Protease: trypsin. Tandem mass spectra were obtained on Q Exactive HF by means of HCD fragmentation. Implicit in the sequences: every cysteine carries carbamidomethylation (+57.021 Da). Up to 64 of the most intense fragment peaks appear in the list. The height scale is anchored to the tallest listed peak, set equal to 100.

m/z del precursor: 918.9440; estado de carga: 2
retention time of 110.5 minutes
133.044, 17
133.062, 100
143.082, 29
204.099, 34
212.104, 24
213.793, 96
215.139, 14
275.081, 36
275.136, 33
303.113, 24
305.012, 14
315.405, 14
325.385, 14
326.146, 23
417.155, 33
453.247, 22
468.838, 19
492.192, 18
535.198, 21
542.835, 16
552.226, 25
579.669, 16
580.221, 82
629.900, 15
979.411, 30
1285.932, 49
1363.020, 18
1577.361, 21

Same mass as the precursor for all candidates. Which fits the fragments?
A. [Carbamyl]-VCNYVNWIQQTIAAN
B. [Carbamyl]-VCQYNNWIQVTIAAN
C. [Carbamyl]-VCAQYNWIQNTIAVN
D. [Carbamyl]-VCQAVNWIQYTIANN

A, peptide [Carbamyl]-VCNYVNWIQQTIAAN.

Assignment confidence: fairly high, 90%
Peak assignments: 133.044 is immonium C(cam); 133.062 is y1+; 143.082 is b1+; 204.099 is y2+; 215.139 is int. TI; 275.081 is int. CN; 275.136 is y3+; 303.113 is b2+; 417.155 is b3+; 552.226 is a4+; 580.221 is b4+; 979.411 is b7+